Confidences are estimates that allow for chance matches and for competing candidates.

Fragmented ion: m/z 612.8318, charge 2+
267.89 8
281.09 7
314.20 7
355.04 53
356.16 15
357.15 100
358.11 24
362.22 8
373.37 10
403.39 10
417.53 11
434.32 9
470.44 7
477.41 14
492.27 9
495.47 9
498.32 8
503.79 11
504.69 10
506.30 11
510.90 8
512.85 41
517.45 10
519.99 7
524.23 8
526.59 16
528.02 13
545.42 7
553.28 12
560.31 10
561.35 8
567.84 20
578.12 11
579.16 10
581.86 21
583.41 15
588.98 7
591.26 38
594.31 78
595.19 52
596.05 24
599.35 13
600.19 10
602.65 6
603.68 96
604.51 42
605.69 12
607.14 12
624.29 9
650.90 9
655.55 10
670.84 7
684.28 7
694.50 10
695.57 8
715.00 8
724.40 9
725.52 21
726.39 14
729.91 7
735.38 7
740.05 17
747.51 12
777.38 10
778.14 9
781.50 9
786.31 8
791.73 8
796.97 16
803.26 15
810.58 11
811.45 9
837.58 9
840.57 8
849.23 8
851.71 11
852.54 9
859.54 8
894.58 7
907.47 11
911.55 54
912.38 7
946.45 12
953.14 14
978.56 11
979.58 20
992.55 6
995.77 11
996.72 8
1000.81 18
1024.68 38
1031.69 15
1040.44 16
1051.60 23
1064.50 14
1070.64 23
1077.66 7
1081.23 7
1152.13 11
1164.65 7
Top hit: AEITDAEGLGLK[Label:13C(6)15N(2)] (0.99)
Monoisotopic mass: 1223.6489 Da
Mass error: +0.1 ppm
Matched intensity: 21%
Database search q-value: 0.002
Protein: Dynactin subunit 1 (Dctn1, O08788)
Position in protein: 933-944
Observed mass: 1223.649 Da
Fragment assignments: parent-H2O^2+ = 603.68, y9 = 911.55, y10^2+ = 512.85, y10 = 1024.68, b11 = 1070.64, b6-H2O = 583.41, y5-H2O = 477.41, y8 = 810.58, y5 = 495.47, y6 = 624.29, y9-NH3 = 894.58, y9 iso1 = 912.38, b3 = 314.20

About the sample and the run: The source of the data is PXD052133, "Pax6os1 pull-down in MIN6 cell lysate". The biological material was derived from Mus musculus. RNA pull-down to identify proteins binding the lncRNA Pax6os1 in the mouse insulinoma beta cell line MIN6. In vitro transcribed aptamer-tagged Pax6os1 or a control Slc16a1 3' UTR RNA was incubated with heavy or light SILAC-labelled MIN6 lysates respectively, and the eluates were mixed and analysed in two replicate sets. The digestion used trypsin. How were the spectra acquired? On Orbitrap Fusion, using CID. Fragments were measured at unit resolution, so match them within 0.5 m/z.